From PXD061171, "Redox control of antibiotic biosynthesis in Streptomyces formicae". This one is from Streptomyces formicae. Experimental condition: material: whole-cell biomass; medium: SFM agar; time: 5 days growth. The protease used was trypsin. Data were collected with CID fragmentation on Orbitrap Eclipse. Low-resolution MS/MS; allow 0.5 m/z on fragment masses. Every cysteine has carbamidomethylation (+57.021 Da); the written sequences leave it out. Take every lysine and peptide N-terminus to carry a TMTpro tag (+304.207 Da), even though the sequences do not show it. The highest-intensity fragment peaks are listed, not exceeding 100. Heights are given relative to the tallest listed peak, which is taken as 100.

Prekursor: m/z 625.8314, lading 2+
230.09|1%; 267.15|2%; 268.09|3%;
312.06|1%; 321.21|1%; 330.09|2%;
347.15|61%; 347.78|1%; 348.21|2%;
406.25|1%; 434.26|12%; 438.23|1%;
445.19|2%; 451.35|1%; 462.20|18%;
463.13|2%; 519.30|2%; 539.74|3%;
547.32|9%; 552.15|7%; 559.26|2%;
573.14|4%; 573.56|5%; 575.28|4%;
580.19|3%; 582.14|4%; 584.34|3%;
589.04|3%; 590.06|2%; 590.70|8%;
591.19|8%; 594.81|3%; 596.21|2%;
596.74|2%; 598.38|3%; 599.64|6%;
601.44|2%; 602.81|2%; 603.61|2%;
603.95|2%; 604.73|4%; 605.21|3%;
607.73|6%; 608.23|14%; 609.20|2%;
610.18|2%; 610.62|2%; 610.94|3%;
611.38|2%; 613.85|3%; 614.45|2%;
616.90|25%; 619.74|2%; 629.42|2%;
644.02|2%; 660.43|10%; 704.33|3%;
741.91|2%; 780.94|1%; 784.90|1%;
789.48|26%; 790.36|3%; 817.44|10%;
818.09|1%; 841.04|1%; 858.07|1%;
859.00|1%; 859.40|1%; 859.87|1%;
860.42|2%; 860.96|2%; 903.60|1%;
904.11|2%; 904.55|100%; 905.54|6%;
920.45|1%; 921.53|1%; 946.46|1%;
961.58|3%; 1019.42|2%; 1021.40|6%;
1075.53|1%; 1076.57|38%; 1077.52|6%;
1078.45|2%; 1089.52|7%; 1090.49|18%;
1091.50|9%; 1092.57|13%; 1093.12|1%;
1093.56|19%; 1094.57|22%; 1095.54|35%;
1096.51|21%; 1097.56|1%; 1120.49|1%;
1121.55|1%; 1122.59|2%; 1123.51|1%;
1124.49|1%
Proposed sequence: EILEDGDR
Estimated confidence: 99%
Modifications: only the fixed ones | Chemical formula: C46[13C]7H88N12[15N]2O20 | Calculated monoisotopic mass: 1249.6475 Da | Mass error: +0.6 ppm | From protein: AAA ATPase forming ring-shaped complexes (arc, A0A291Q4L0) | Position in protein: 163-170 | Species: Streptomyces formicae | Precursor neutral mass: 1249.648 Da | Order not fixed by the main ion series: none
Fragment assignments:
- 347.15: y(3)
- 462.20: y(4)
- 591.19: y(5)
- 704.33: y(6)
- 817.44: y(7)
- 434.26: b(1)
- 547.32: b(2)
- 660.43: b(3)
- 789.48: b(4)
- 904.55: b(5)
- 961.58: b(6)
- 1076.57: b(7)
- 330.09: y(3)-17
- 445.19: y(4)-17
- 573.14: y(5)-18
- 616.90: p-18(2+)
- 463.13: y(4) M+1
- 790.36: b(4) M+1
- 905.54: b(5) M+1
- 1077.52: b(7) M+1